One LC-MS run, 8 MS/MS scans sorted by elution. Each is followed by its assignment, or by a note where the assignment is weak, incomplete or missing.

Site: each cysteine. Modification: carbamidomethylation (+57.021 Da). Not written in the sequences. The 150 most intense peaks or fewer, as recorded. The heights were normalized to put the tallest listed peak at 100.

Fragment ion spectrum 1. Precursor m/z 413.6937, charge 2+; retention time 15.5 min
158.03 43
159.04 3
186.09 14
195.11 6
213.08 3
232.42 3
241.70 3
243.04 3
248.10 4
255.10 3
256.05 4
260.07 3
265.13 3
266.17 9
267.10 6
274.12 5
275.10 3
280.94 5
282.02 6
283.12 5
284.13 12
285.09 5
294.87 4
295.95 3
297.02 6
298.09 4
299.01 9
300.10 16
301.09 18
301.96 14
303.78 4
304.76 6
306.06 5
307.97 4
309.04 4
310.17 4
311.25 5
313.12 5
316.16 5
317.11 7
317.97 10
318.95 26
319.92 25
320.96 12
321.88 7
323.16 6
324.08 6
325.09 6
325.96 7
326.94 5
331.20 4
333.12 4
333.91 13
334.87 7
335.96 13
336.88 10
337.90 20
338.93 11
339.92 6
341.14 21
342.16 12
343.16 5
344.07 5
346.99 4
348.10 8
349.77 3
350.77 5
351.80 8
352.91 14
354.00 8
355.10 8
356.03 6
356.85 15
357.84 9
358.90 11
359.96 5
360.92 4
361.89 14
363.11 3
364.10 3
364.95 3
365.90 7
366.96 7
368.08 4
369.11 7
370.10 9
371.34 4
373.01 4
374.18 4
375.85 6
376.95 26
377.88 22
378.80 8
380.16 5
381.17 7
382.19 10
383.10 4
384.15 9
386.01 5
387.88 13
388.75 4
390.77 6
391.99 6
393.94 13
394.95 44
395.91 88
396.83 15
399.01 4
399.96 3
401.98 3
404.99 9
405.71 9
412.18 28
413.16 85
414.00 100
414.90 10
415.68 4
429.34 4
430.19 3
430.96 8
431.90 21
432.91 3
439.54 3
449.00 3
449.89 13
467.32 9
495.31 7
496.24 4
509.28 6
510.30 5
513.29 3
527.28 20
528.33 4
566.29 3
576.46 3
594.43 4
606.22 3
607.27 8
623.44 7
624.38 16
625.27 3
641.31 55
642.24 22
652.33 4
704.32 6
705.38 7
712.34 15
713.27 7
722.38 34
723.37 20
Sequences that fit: {"NANDAGHK": "60%", "none of these": "40%"}
Peak annotations:
- a2, 158.03
- b2, 186.09
- y2-H2O, 266.17
- y2, 284.13
- b3, 300.10
- y3, 341.14
- y7++, 356.85
- y5-H2O, 509.28
- y5, 527.28
- y5 13C, 528.33
- y6, 641.31
- y6 13C, 642.24
- y7, 712.34
- y7 13C, 713.27

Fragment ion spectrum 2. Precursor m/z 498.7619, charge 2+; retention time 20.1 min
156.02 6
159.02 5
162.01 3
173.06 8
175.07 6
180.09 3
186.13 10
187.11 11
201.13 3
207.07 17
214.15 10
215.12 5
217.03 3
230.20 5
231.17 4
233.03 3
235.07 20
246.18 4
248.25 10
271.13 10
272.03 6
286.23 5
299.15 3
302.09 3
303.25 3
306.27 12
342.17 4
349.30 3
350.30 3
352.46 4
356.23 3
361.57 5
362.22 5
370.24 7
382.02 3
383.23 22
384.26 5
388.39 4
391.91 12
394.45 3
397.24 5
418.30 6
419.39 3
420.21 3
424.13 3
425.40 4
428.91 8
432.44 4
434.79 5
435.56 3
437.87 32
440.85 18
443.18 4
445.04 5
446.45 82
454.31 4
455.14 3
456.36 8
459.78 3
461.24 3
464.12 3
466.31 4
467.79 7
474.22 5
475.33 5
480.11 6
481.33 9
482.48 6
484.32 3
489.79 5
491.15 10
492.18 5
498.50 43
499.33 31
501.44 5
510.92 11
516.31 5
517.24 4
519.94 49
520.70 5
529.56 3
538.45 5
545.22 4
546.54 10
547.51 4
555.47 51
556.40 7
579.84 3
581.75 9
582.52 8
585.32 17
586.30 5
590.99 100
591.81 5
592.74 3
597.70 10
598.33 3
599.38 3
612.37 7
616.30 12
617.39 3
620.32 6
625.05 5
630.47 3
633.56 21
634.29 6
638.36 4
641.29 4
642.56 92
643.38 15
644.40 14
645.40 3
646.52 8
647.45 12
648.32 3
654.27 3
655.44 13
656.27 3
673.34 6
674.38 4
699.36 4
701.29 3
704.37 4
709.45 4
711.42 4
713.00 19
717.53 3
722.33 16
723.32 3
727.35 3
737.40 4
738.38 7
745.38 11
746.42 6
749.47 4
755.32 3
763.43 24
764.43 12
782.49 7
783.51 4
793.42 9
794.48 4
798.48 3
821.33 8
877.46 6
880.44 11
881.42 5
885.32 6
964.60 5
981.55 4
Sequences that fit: no reliable match

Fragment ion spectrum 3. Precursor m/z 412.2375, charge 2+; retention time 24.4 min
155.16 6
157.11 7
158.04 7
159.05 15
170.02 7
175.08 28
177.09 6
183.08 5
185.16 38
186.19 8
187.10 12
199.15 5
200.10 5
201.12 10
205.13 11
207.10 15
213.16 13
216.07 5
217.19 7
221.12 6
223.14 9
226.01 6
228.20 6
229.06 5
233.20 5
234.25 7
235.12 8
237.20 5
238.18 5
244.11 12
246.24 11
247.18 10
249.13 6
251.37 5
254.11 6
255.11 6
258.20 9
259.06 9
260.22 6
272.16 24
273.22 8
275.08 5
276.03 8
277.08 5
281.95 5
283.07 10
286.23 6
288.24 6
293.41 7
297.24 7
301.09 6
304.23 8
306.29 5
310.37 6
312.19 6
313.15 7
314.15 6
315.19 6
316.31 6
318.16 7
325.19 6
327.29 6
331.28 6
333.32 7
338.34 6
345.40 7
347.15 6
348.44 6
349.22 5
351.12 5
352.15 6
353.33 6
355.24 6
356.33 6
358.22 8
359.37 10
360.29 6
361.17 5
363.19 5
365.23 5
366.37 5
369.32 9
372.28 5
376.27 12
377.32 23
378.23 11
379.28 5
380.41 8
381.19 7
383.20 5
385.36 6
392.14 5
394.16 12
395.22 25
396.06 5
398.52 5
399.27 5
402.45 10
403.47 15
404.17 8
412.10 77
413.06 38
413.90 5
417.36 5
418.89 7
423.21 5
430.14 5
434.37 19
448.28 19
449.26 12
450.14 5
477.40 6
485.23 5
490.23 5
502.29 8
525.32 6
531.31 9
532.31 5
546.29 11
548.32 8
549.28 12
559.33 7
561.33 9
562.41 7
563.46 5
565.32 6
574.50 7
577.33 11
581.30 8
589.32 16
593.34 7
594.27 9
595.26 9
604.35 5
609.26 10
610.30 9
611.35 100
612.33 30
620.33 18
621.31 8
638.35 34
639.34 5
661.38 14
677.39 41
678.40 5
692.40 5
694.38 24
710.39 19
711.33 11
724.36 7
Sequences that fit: {"LVYATTR": "95%"}
Mass error: +0.6 ppm
Peak annotations:
- y1, 175.08
- a2, 185.16
- b2, 213.16
- y2-H2O, 258.20
- b3-H2O, 358.22
- b3, 376.27
- y3, 377.32
- parent-H2O++, 403.47
- y4, 448.28
- b5, 548.32
- y5-H2O, 593.34
- y5-NH3, 594.27
- y5, 611.35
- y5 13C, 612.33
- y6-H2O, 692.40
- y6, 710.39
- y6 13C, 711.33

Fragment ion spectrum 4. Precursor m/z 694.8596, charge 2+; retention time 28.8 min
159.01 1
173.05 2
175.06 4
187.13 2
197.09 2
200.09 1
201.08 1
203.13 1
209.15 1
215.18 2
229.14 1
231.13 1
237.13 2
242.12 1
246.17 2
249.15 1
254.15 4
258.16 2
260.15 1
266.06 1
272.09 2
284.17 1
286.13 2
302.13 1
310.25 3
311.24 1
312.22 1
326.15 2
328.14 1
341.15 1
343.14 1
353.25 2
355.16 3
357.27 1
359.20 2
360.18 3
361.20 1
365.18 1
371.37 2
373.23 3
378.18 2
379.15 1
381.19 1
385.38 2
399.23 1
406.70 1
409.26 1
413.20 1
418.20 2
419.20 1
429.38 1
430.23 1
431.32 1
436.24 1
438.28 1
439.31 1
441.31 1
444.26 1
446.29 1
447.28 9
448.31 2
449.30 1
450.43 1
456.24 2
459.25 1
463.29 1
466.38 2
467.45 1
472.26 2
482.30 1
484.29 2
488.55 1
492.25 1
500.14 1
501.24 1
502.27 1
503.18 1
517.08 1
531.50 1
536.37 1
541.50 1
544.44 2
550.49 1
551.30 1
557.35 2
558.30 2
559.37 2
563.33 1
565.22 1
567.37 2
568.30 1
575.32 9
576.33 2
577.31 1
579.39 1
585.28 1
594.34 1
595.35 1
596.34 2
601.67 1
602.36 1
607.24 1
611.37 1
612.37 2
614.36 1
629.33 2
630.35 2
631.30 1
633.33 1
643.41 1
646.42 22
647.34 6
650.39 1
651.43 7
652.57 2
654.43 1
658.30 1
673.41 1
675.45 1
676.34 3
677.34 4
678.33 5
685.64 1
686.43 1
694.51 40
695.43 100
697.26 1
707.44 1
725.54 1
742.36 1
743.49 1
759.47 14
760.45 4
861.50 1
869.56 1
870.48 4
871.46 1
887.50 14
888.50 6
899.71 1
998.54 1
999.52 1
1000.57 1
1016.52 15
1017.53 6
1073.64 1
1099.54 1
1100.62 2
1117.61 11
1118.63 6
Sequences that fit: {"TGEALSSLQGAAQR": "30%", "GEADAALNSLISAR via the M+1 peak": "5%", "none of these": "65%"}
Another sequence also explains some of the peaks.
Peak annotations under the best match:
- y1, 175.06
- a3, 260.15
- b4-H2O, 341.15
- b4, 359.20
- b5, 472.26
- y5-H2O, 484.29
- y6-H2O, 612.37
- b7, 646.42
- b7 13C, 647.34
- y7, 743.49
- b8, 759.47
- b8 13C, 760.45
- b9-H2O, 869.56
- b9-NH3, 870.48
- b9-NH3 13C, 871.46
- b9, 887.50
- b9 13C, 888.50
- b11-NH3, 998.54

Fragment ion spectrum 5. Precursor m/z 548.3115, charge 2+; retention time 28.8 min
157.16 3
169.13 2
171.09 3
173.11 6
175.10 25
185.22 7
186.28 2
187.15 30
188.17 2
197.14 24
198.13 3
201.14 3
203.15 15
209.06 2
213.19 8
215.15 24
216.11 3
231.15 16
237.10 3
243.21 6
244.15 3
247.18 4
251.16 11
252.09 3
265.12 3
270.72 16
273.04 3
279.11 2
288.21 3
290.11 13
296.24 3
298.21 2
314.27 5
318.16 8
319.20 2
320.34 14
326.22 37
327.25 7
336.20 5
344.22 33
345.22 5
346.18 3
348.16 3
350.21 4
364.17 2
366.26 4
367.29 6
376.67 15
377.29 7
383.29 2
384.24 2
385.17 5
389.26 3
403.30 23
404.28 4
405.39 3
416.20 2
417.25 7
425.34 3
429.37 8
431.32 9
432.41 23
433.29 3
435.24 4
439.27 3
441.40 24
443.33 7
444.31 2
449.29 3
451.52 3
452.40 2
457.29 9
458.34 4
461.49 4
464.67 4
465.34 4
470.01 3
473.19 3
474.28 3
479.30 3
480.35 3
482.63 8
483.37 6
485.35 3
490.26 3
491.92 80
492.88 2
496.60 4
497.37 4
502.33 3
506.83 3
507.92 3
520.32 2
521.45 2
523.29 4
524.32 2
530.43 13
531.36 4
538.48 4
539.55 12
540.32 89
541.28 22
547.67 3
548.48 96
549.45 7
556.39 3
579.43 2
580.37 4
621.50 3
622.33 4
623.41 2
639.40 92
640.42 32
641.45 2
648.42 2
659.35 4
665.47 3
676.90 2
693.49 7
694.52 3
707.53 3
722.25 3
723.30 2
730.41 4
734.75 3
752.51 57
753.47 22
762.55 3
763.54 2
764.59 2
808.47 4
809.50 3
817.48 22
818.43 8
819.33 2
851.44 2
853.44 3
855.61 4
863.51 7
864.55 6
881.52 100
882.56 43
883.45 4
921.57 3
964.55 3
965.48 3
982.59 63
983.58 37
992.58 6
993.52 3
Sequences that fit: {"ITEIVHIDR": "99%"}
Mass error: +0.0 ppm
Peak annotations:
- y1-H2O, 157.16
- y1, 175.10
- a2, 187.15
- b2-H2O, 197.14
- b2, 215.15
- y4++, 270.72
- y2, 290.11
- y5++, 320.34
- b3-H2O, 326.22
- b3, 344.22
- y6++, 376.67
- y3, 403.30
- y3 13C, 404.28
- y7-H2O++, 432.41
- b4-H2O, 439.27
- y7++, 441.40
- b4, 457.29
- b4 13C, 458.34
- y8++, 491.92
- parent-H2O++, 539.55
- y4, 540.32
- y4 13C, 541.28
- b5, 556.39
- y5, 639.40
- y5 13C, 640.42
- b6, 693.49
- b6 13C, 694.52
- y6, 752.51
- y6 13C, 753.47
- y7-H2O, 863.51
- y7, 881.52
- y7 13C, 882.56
- b8, 921.57
- y8-H2O, 964.55
- y8, 982.59
- y8 13C, 983.58

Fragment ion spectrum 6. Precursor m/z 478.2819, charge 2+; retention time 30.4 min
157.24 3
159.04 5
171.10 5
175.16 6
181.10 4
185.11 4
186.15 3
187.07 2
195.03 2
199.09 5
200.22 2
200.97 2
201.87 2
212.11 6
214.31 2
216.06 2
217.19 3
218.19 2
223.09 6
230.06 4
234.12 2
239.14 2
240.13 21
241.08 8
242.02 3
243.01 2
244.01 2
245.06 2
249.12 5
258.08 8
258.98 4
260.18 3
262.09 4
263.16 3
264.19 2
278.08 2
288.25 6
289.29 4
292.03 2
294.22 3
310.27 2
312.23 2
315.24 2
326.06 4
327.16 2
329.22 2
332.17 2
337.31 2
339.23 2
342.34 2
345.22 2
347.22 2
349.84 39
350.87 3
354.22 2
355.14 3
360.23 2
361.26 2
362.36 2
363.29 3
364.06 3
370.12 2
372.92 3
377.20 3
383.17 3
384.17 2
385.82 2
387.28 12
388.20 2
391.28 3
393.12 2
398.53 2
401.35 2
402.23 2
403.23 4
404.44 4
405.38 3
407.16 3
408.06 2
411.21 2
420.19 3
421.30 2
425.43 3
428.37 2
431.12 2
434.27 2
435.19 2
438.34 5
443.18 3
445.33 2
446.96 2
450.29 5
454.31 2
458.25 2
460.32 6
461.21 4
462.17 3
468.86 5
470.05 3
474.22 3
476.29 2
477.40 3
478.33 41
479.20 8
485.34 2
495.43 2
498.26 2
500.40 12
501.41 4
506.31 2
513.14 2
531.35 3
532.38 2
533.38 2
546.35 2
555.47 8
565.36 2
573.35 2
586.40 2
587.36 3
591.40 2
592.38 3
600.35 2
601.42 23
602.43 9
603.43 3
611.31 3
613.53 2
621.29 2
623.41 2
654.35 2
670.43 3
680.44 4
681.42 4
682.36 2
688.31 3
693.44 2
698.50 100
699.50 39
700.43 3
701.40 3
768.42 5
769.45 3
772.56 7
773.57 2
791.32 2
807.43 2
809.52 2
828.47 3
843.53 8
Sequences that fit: {"EQPTLVIR": "95%"}
Mass error: -0.6 ppm
Peak annotations:
- y1, 175.16
- b2-H2O, 240.13
- b2, 258.08
- y2, 288.25
- y6++, 349.84
- b3, 355.14
- y3, 387.28
- y3 13C, 388.20
- y4, 500.40
- y4 13C, 501.41
- y5, 601.42
- y5 13C, 602.43
- y6-H2O, 680.44
- y6, 698.50
- y6 13C, 699.50

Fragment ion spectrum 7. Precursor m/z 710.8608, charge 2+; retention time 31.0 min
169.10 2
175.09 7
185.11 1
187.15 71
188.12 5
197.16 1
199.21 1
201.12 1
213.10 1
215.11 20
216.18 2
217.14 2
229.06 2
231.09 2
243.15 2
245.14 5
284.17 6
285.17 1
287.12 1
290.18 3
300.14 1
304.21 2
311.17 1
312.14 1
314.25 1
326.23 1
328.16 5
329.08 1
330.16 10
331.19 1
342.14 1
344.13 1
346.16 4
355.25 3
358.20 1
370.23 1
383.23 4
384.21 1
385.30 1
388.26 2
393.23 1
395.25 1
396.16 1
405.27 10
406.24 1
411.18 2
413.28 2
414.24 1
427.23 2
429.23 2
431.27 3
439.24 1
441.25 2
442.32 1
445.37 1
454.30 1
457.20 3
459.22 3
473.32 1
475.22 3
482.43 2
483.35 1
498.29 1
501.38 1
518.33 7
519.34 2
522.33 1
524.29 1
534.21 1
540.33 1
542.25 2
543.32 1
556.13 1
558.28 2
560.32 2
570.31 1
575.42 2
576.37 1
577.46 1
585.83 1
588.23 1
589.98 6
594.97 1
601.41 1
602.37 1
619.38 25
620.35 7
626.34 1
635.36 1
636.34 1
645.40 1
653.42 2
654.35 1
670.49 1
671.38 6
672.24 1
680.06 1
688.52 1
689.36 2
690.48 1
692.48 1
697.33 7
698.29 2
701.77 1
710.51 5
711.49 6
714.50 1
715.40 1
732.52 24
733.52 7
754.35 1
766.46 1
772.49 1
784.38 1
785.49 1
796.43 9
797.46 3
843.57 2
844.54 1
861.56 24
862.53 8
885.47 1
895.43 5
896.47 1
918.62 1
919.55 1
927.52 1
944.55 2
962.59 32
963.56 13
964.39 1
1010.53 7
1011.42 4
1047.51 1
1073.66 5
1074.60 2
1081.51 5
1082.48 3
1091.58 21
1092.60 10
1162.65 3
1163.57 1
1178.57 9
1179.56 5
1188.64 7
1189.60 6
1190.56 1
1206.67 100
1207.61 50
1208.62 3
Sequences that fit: {"TIDETEITITER": "99%"}
Mass error: -1.6 ppm
Peak annotations:
- y1, 175.09
- a2, 187.15
- b2, 215.11
- y2, 304.21
- b3, 330.16
- y3, 405.27
- y3 13C, 406.24
- b4, 459.22
- y4, 518.33
- y4 13C, 519.34
- b5-H2O, 542.25
- b5-H2O 13C, 543.32
- b5, 560.32
- y5, 619.38
- y5 13C, 620.35
- b6-H2O, 671.38
- b6-H2O 13C, 672.24
- b6, 689.36
- b6 13C, 690.48
- y6, 732.52
- y6 13C, 733.52
- y7, 861.56
- y7 13C, 862.53
- y8, 962.59
- y8 13C, 963.56
- y9-H2O, 1073.66
- y9, 1091.58
- y9 13C, 1092.60
- y10-H2O, 1188.64
- y10, 1206.67
- y10 13C, 1207.61

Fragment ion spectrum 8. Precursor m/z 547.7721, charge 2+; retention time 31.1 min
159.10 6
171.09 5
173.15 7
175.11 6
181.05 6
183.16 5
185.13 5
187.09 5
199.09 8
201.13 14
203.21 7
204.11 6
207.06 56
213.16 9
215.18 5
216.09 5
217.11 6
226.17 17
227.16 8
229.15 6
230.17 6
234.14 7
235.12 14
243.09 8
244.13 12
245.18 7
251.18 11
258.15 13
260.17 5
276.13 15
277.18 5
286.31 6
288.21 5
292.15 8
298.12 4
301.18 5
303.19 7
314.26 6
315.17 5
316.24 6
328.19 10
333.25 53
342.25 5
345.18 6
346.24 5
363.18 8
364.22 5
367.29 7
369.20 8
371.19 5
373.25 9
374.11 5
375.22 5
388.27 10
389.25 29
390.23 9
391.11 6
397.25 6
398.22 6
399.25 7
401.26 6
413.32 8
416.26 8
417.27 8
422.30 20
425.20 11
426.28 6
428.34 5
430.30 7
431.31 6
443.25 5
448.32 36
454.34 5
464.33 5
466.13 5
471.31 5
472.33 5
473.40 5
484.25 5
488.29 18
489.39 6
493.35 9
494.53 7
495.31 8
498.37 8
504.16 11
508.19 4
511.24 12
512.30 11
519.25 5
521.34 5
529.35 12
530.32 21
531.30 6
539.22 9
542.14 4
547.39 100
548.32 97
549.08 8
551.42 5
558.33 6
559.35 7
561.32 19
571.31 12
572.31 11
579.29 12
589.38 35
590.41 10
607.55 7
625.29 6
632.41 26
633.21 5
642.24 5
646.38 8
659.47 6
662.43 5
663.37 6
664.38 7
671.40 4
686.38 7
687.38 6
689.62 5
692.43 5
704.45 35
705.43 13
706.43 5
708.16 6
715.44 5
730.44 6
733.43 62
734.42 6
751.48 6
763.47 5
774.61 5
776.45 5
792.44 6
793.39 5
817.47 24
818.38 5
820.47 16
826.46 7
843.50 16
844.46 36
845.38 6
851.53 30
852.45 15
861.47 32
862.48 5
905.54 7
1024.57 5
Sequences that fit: {"ENFDTVLEK": "95%"}
Mass error: +0.4 ppm
Peak annotations:
- a2, 216.09
- b2-H2O, 226.17
- b2, 244.13
- y2-H2O, 258.15
- y2, 276.13
- a3, 363.18
- y3-H2O, 371.19
- b3-H2O, 373.25
- y3, 389.25
- y3 13C, 390.23
- y4-NH3, 471.31
- y4, 488.29
- y4 13C, 489.39
- y5, 589.38
- y5 13C, 590.41
- y6, 704.45
- y6 13C, 705.43
- y7, 851.53
- y7 13C, 852.45

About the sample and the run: Sample conditions: organism: enrichment culture (Acetobacterium wieringae and Comamonas sp.); material: cells; medium: H2/bicarbonate minimal medium; treatment: isoprene; time: 10 days. Digestion enzyme: trypsin. Instrument: Orbitrap Fusion Lumos; fragmentation: HCD. The fragment scans are low resolution (about ±0.5 m/z).